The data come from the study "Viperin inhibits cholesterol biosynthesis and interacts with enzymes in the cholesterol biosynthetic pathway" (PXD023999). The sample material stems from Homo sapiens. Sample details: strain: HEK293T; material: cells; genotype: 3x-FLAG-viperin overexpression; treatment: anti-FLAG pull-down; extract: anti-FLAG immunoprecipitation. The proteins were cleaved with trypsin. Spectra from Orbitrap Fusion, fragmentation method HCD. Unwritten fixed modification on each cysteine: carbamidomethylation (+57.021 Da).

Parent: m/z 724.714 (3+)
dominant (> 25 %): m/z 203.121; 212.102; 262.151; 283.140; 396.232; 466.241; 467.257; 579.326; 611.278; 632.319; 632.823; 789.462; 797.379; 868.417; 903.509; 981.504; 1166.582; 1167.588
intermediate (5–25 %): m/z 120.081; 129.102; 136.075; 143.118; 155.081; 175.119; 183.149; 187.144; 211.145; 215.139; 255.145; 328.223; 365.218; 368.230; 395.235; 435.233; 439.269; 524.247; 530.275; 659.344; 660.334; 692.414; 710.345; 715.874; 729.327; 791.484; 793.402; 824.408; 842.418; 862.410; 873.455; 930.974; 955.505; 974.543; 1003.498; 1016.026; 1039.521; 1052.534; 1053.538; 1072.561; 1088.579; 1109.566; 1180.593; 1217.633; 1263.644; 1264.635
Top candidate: MVGGGGVGGGLLENANPLIYQR
Match confidence: 0.99
Mods: none; Theoretical neutral mass: 2171.1157 Da; Share of listed intensity explained: 32%; Protein match: Cytosolic iron-sulfur assembly component 2B (CIAO2B, Q9Y3D0); Position in protein: 1-22; Order not shown by the fragments: M1-L11, Y20-Q21
Ion assignments: 175.119 = y1 | 466.241 = y3 | 579.326 = y4 | 692.414 = y5 | 789.462 = y6 | 395.235 = y6^2+ | 903.509 = y7 | 974.543 = y8 | 1088.579 = y9 | 1217.633 = y10 | 842.418 = b11 | 955.505 = b12 | 824.408 = b11-H2O | 203.121 = a2 | 283.140 = internal ANP | 136.075 = imm. Y